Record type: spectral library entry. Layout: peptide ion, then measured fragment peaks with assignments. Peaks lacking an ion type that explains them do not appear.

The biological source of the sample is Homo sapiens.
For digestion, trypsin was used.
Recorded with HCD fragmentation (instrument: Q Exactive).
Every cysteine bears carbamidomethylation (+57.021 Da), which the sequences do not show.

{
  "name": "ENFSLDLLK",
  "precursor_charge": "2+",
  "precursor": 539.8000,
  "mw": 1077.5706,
  "data": [[84.045, 230, "imm(E-H2O)"], [84.082, 160, "imm(K-NH3)"], [86.097, 1000, "imm(L/I)"], [87.056, 50, "imm(N)"], [102.056, 224, "a1"], [120.082, 665, "imm(F)"], [129.103, 251, "y1-H2O"], [130.088, 131, "y1-NH3"], [147.115, 341, "y1"], [216.101, 59, "a2"], [226.083, 152, "b2-H2O"], [244.095, 85, "b2"], [260.199, 103, "y2"], [342.207, 54, "internal-LDL"], [373.283, 69, "y3"], [429.240, 55, "internal-SLDL"], [488.310, 132, "y4"], [688.437, 244, "y6"], [835.500, 104, "y7"]]
}
Confidence: 99%